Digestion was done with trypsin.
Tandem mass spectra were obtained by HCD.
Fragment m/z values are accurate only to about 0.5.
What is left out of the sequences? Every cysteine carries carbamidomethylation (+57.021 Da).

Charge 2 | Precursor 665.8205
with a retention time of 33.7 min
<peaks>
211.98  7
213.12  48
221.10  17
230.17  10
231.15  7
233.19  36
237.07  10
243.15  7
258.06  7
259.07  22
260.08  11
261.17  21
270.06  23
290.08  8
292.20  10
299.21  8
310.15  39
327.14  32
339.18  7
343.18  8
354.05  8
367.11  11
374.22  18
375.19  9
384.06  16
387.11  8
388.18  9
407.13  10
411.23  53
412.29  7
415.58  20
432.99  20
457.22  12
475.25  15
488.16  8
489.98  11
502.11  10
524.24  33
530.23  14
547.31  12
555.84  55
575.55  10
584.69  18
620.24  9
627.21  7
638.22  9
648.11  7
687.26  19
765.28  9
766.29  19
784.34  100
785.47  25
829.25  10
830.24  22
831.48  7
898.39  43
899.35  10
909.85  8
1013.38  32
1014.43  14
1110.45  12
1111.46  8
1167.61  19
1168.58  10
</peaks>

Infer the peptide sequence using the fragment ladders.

From precursor m/z 665.8205 and charge 2+, the neutral mass comes to 1329.626 Da.

y fragments, read from the C-terminus, starting with one water and one proton (19.018):
y2 310.15: +291.13 = a gap that may be C(+57.02) + M, or K/Q + Y (this step gives no order)
y3 411.23: +101.08 = T
y4 524.24: +113.01 = L/I
y5 687.26: +163.02 = Y
y6 784.34: +97.08 = P
y7 898.39: +114.05 = N
y8 1013.38: +114.99 = D
y9 1110.45: +97.07 = P
y10 1167.61: +57.16 = G
The whole peptide (MH+) lies 163.02 above the last y ion, matching Y

Reading from the N-terminal end, the b series starts at a proton (1.007):
b2 221.10: +220.09 = a gap that may be G + Y (this step gives no order)
b4 432.99: +211.89 = a gap that may be D + P, or L/I + V (this step gives no order)

These singly charged ions give only part of the sequence: YGPDNPYLT[291.13 Da]. I and L are not distinguished.

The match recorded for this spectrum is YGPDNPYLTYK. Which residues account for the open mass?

291.13 Da is YK, whose residues add up to 291.158.
The whole peptide comes to 1329.624 Da, against 1329.626 measured.

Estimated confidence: 99%
Labelled peaks: 221.10 b(2)+; 290.08 a(3)+; 310.15 y(2)+; 411.23 y(3)+; 412.29 y(3)+ isotope; 432.99 b(4)+; 524.24 y(4)+; 555.84 y(9)++; 627.21 b(6)-NH3+; 687.26 y(5)+; 784.34 y(6)+; 785.47 y(6)+ isotope; 898.39 y(7)+; 899.35 y(7)+ isotope; 1013.38 y(8)+; 1014.43 y(8)+ isotope; 1110.45 y(9)+; 1111.46 y(9)+ isotope; 1167.61 y(10)+; 1168.58 y(10)+ isotope